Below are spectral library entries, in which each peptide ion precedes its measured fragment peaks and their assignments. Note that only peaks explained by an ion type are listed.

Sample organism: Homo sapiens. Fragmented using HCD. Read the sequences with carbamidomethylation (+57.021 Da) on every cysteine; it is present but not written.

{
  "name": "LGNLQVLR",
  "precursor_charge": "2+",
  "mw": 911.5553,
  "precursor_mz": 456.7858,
  "peak_list": [
  {"moz": 799.483, "rel_int": 999, "annotation": "y(7)"},
  {"moz": 782.456, "rel_int": 328, "annotation": "y(7)-NH3"},
  {"moz": 742.461, "rel_int": 436, "annotation": "y(6)"},
  {"moz": 725.436, "rel_int": 69, "annotation": "y(6)-NH3"},
  {"moz": 628.419, "rel_int": 411, "annotation": "y(5)"},
  {"moz": 611.395, "rel_int": 14, "annotation": "y(5)-NH3"},
  {"moz": 608.344, "rel_int": 26, "annotation": "b(6)-NH3"},
  {"moz": 526.306, "rel_int": 20, "annotation": "b(5)"},
  {"moz": 515.334, "rel_int": 692, "annotation": "y(4)"},
  {"moz": 509.277, "rel_int": 38, "annotation": "b(5)-NH3"},
  {"moz": 498.308, "rel_int": 90, "annotation": "y(4)-NH3"},
  {"moz": 497.322, "rel_int": 61, "annotation": "y(4)-H2O"},
  {"moz": 448.276, "rel_int": 34, "annotation": "p-NH3++"},
  {"moz": 447.781, "rel_int": 14, "annotation": "p-H2O++"},
  {"moz": 413.218, "rel_int": 12, "annotation": "internal GNLQ"},
  {"moz": 398.242, "rel_int": 59, "annotation": "b(4)"},
  {"moz": 387.274, "rel_int": 331, "annotation": "y(3)"},
  {"moz": 371.734, "rel_int": 14, "annotation": "y(6)++"},
  {"moz": 370.248, "rel_int": 106, "annotation": "y(3)-NH3"},
  {"moz": 356.197, "rel_int": 19, "annotation": "internal NLQ"},
  {"moz": 341.221, "rel_int": 15, "annotation": "internal LQV"},
  {"moz": 314.713, "rel_int": 20, "annotation": "y(5)++"},
  {"moz": 288.205, "rel_int": 168, "annotation": "y(2)"},
  {"moz": 285.158, "rel_int": 358, "annotation": "b(3)"},
  {"moz": 271.178, "rel_int": 35, "annotation": "y(2)-NH3"},
  {"moz": 268.131, "rel_int": 12, "annotation": "b(3)-NH3"},
  {"moz": 267.147, "rel_int": 11, "annotation": "b(3)-H2O"},
  {"moz": 257.163, "rel_int": 24, "annotation": "a(3)"},
  {"moz": 242.152, "rel_int": 30, "annotation": "internal LQ"},
  {"moz": 228.136, "rel_int": 44, "annotation": "internal NL"},
  {"moz": 213.162, "rel_int": 15, "annotation": "internal VL"},
  {"moz": 200.141, "rel_int": 110, "annotation": "internal NL-CO"},
  {"moz": 185.167, "rel_int": 24, "annotation": "internal VL-CO"},
  {"moz": 175.120, "rel_int": 216, "annotation": "y(1)"},
  {"moz": 172.073, "rel_int": 40, "annotation": "internal GN"},
  {"moz": 171.114, "rel_int": 194, "annotation": "b(2)"},
  {"moz": 158.094, "rel_int": 14, "annotation": "y(1)-NH3"},
  {"moz": 143.119, "rel_int": 79, "annotation": "a(2)"}
]
}
Match confidence: near certain, 99%

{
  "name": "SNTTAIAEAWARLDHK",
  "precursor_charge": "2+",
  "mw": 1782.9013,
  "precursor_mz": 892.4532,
  "peak_list": [
  {"moz": 1500.747, "rel_int": 349, "annotation": "b(14)"},
  {"moz": 1481.781, "rel_int": 237, "annotation": "y(13)"},
  {"moz": 1380.737, "rel_int": 294, "annotation": "y(12)"},
  {"moz": 1309.699, "rel_int": 534, "annotation": "y(11)"},
  {"moz": 1196.612, "rel_int": 999, "annotation": "y(10)"},
  {"moz": 1125.572, "rel_int": 363, "annotation": "y(9)"},
  {"moz": 996.529, "rel_int": 315, "annotation": "y(8)"},
  {"moz": 925.501, "rel_int": 213, "annotation": "y(7)"},
  {"moz": 883.450, "rel_int": 416, "annotation": "p-H2O++"},
  {"moz": 819.416, "rel_int": 67, "annotation": "b(15)++"},
  {"moz": 739.432, "rel_int": 145, "annotation": "y(6)"},
  {"moz": 690.882, "rel_int": 105, "annotation": "y(12)++"},
  {"moz": 668.393, "rel_int": 60, "annotation": "y(5)"},
  {"moz": 475.212, "rel_int": 238, "annotation": "b(5)"},
  {"moz": 457.203, "rel_int": 350, "annotation": "b(5)-H2O"},
  {"moz": 447.221, "rel_int": 73, "annotation": "a(5)"},
  {"moz": 404.178, "rel_int": 128, "annotation": "b(4)"},
  {"moz": 399.198, "rel_int": 52, "annotation": "y(3)"},
  {"moz": 386.166, "rel_int": 219, "annotation": "b(4)-H2O"},
  {"moz": 303.130, "rel_int": 220, "annotation": "b(3)"},
  {"moz": 285.118, "rel_int": 100, "annotation": "b(3)-H2O"},
  {"moz": 284.171, "rel_int": 440, "annotation": "y(2)"},
  {"moz": 202.081, "rel_int": 291, "annotation": "b(2)"},
  {"moz": 147.111, "rel_int": 101, "annotation": "y(1)"},
  {"moz": 110.070, "rel_int": 122, "annotation": "Imm-H"}
]
}
Match confidence: near certain, 99%